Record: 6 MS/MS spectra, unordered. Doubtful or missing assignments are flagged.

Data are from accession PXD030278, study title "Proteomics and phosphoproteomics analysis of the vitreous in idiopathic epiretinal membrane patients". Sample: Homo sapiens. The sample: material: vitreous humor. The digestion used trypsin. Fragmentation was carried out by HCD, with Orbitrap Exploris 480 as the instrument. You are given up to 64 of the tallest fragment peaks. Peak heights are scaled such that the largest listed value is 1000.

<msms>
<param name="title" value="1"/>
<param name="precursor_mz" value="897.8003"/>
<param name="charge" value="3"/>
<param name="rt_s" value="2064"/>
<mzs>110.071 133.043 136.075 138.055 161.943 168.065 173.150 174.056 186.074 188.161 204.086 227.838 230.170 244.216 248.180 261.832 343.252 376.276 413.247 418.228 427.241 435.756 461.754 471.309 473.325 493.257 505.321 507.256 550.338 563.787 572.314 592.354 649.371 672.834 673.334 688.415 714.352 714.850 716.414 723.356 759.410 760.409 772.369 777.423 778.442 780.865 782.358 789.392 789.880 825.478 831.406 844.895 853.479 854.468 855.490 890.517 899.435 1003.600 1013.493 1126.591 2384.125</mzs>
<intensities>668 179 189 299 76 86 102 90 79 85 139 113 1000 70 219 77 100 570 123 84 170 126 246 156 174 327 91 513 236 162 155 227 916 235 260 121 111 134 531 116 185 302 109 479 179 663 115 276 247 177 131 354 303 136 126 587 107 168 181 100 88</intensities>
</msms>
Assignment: [TMT6plex]-LQSGTHC[Carbamidomethyl]LW[Dioxidation]TDQLLQGSEK[TMT6plex]
Reliability: highly likely
Runners-up: none
Molecular formula: C110[13C]8H189N29[15N]2O38S | Explained intensity: 69% | Bond coverage: 16 of 18 | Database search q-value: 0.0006 | Taxon: Homo sapiens
Peak labels: {"376.276": "y1", "505.321": "y2", "592.354": "y3", "649.371": "y4", "777.423": "y5", "890.517": "y6", "1003.600": "y7", "343.252": "b1", "471.309": "b2", "716.414": "b5", "853.479": "b6", "427.241": "b6++", "1013.493": "b7", "507.256": "b7++", "1126.591": "b8", "563.787": "b8++", "672.834": "b9++", "723.356": "b10++", "780.865": "b11++", "844.895": "b12++", "759.410": "y5-H2O", "760.409": "y5-NH3", "418.228": "b6-H2O++", "714.352": "b10-H2O++", "714.850": "b10-NH3++", "772.369": "b11-NH3++", "688.415": "a5", "825.478": "a6", "110.071": "immonium H", "133.043": "immonium C(cam)", "230.170": "intact tag", "673.334": "b9++ 13C"}

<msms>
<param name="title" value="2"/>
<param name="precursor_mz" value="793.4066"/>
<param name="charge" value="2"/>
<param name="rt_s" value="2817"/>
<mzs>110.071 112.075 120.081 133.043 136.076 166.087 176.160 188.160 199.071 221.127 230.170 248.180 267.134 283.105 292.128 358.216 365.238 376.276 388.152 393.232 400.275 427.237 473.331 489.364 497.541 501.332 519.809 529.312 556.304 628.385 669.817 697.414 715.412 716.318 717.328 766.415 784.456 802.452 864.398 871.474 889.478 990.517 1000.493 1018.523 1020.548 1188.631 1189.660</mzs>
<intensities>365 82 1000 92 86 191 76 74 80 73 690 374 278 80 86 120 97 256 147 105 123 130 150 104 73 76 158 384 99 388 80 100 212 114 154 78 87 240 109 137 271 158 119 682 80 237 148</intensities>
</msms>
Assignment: [TMT6plex]-GIEVSSSELGMTF
Reliability: highly likely
Runners-up: none
Molecular formula: C66[13C]4H113N14[15N]O24S | Explained intensity: 55% | Bond coverage: 10 of 12 | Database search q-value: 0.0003 | Taxon: Homo sapiens
Peak labels: {"166.087": "y1", "267.134": "y2", "400.275": "b2", "529.312": "b3", "628.385": "b4", "715.412": "b5", "802.452": "b6", "889.478": "b7", "1018.523": "b8", "1188.631": "b10", "697.414": "b5-H2O", "871.474": "b7-H2O", "120.081": "immonium F", "230.170": "intact tag"}

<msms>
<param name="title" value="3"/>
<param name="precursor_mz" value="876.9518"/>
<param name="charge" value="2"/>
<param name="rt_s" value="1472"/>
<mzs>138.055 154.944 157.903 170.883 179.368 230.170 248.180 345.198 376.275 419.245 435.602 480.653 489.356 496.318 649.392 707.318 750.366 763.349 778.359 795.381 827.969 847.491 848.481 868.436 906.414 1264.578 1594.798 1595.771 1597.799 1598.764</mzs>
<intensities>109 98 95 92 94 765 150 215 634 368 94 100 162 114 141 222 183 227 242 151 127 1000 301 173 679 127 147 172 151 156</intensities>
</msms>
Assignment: [TMT6plex]-DGW[Dioxidation]SAQPTC[Carbamidomethyl]IK[TMT6plex]
Reliability: highly likely
Runners-up: none
Molecular formula: C70[13C]8H123N17[15N]2O24S | Explained intensity: 61% | Bond coverage: 7 of 10 | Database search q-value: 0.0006 | Taxon: Homo sapiens
Peak labels: {"376.275": "y1", "489.356": "y2", "649.392": "y3", "847.491": "y5", "345.198": "b1", "707.318": "b4", "778.359": "b5", "906.414": "b6", "750.366": "a5", "868.436": "prec-NH3++", "230.170": "intact tag"}

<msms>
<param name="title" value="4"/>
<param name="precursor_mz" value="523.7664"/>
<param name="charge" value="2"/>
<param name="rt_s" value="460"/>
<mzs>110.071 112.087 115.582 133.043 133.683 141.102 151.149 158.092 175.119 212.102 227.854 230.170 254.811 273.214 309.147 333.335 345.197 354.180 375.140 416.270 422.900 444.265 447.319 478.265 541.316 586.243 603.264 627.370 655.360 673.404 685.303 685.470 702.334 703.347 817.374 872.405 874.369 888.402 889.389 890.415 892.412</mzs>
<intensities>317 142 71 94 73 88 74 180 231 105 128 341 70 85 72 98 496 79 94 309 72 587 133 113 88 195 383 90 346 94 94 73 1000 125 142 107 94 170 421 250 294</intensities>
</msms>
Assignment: [TMT6plex]-N[Deamidated]VPNC[Carbamidomethyl]GR
Reliability: almost certain
Runners-up: none
Molecular formula: C39[13C]4H72N13[15N]O14S | Explained intensity: 60% | Bond coverage: 5 of 6 | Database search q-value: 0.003 | Taxon: Homo sapiens
Peak labels: {"175.119": "y1", "603.264": "y5", "702.334": "y6", "345.197": "b1", "444.265": "b2", "541.316": "b3", "655.360": "b4", "872.405": "b6", "158.092": "y1-NH3", "375.140": "y3-NH3", "586.243": "y5-NH3", "685.303": "y6-NH3", "416.270": "a2", "212.102": "int. PN", "112.087": "immonium R-NH3", "133.043": "immonium C(cam)", "230.170": "intact tag"}

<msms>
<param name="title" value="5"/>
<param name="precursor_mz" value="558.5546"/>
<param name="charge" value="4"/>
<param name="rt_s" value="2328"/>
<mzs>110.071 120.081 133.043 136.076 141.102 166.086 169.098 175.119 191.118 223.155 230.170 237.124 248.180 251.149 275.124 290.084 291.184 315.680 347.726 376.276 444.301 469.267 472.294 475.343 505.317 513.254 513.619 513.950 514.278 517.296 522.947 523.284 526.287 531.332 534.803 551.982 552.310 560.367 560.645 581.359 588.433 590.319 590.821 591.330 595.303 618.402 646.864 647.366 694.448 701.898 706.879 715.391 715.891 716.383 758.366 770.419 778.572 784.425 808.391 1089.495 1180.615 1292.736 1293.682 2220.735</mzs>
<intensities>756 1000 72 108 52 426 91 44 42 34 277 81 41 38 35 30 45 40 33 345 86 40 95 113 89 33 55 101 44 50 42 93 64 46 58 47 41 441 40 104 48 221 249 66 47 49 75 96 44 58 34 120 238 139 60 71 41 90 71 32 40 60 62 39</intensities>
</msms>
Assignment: [TMT6plex]-TLHLQDNQIHHLPAFAF
Reliability: almost certain
Runners-up: none
Molecular formula: C101[13C]4H156N27[15N]O26 | Explained intensity: 58% | Bond coverage: 12 of 16 | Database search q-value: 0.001 | Taxon: Homo sapiens
Peak labels: {"166.086": "y1", "237.124": "y2", "1180.615": "y10", "590.821": "y10++", "513.254": "y13+++", "444.301": "b2", "581.359": "b3", "291.184": "b3++", "694.448": "b4", "347.726": "b4++", "469.267": "b6++", "526.287": "b7++", "590.319": "b8++", "1292.736": "b9", "646.864": "b9++", "715.391": "b10++", "522.947": "b11+++", "560.645": "b12+++", "706.879": "b10-NH3++", "141.102": "int. PA-CO", "169.098": "int. PA", "223.155": "int. LH-CO", "251.149": "int. LH", "275.124": "int. HH", "110.071": "immonium H", "120.081": "immonium F", "230.170": "intact tag", "647.366": "b9++ 13C"}

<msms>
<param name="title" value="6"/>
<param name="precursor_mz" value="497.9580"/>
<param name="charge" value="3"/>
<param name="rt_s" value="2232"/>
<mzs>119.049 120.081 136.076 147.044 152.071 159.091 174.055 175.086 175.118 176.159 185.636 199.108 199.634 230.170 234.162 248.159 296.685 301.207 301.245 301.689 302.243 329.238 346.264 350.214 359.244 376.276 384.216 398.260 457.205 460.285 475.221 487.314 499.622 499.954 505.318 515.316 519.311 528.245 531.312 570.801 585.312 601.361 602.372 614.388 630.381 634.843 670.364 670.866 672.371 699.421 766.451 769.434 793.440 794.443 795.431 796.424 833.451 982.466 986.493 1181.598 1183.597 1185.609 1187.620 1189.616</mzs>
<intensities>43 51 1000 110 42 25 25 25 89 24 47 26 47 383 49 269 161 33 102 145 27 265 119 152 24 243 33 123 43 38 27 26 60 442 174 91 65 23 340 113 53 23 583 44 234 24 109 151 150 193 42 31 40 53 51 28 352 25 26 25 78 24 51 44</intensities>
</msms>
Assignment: [TMT6plex]-VW[Oxidation]VYPPEK[TMT6plex]
Reliability: more likely than not
Runners-up: none
Peak labels: {"376.276": "y1", "505.318": "y2", "602.372": "y3", "301.689": "y3++", "699.421": "y4", "350.214": "y4++", "329.238": "b1", "531.312": "b2", "630.381": "b3", "793.440": "b4", "359.244": "y1-NH3", "301.245": "a1", "136.076": "immonium Y", "159.091": "immonium W", "230.170": "intact tag"}